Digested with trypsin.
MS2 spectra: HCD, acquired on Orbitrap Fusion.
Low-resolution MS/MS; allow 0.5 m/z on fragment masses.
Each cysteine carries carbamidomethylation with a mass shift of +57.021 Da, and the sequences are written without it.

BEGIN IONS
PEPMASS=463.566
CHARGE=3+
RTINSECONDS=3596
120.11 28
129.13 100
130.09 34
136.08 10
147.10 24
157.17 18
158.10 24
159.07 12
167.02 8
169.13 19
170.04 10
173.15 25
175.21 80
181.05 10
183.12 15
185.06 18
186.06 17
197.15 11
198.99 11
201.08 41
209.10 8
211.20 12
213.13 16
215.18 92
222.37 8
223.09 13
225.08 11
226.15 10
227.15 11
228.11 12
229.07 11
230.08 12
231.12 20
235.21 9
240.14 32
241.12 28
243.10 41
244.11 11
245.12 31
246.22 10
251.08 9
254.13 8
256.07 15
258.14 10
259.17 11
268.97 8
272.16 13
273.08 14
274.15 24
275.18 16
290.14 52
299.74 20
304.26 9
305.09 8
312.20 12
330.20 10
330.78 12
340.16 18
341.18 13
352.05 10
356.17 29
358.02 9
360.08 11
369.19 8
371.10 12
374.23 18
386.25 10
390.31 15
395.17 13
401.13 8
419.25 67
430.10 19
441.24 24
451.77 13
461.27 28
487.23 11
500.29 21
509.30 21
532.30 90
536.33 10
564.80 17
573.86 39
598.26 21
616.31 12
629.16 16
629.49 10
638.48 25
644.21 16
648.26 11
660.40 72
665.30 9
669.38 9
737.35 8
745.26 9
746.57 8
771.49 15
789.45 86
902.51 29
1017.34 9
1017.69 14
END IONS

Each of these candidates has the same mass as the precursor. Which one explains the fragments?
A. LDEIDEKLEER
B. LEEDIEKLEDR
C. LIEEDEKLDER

Answer: B

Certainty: high, 99%
Assignments: 215.18 = a2, 532.30 = y4, 789.45 = y6, 175.21 = y1, 660.40 = y5, 419.25 = y3, 290.14 = y2, 243.10 = b2, 573.86 = y9(2+), 902.51 = y7, 638.48 = y10(2+), 158.10 = y1-NH3, 509.30 = y8(2+), 157.17 = y1-H2O, 451.77 = y7(2+), 395.17 = y6(2+), 272.16 = y2-H2O, 330.78 = y5(2+), 487.23 = b4